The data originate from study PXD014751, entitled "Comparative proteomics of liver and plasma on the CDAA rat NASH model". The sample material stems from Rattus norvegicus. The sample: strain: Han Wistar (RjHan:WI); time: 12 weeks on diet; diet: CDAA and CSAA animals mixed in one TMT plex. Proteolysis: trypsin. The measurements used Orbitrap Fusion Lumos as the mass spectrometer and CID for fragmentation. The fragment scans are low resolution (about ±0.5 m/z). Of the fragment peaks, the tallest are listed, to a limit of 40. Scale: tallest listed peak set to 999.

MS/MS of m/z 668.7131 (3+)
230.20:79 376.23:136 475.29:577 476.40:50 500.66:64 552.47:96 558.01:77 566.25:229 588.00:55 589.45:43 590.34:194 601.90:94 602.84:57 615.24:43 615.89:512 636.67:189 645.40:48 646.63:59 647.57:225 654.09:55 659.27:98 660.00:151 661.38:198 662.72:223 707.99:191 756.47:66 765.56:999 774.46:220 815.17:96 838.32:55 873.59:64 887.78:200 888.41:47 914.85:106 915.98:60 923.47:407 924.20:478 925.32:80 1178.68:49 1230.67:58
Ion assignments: {"376.23": "y1 +K(tmt)", "590.34": "y3 +DV", "661.38": "y4 +A", "774.46": "y5 +I", "873.59": "y6 +V", "500.66": "b8^2+", "566.25": "b9^2+ +M", "1230.67": "b10 +V", "615.89": "b10^2+", "707.99": "b12^2+ +IA", "815.17": "b14^2+ +DV", "475.29": "y2 or b3", "765.56": "y12^2+ or b13^2+", "662.72": "prec-H2O^3+"}
What it could be:
#1 (tmt)-TGSRPASNMVIADVK(tmt) - high
Modifications: a TMT 6/10/11-plex tag on the N-terminus and a TMT 6/10/11-plex tag on K15; Elemental formula: C80[13C]8H152N22[15N]2O26S; Mass error: -3.2 ppm; Intensity explained: 56%; Cleavage: one end was not made by the enzyme; Residues the ladder does not order: T1-N8, D13-V14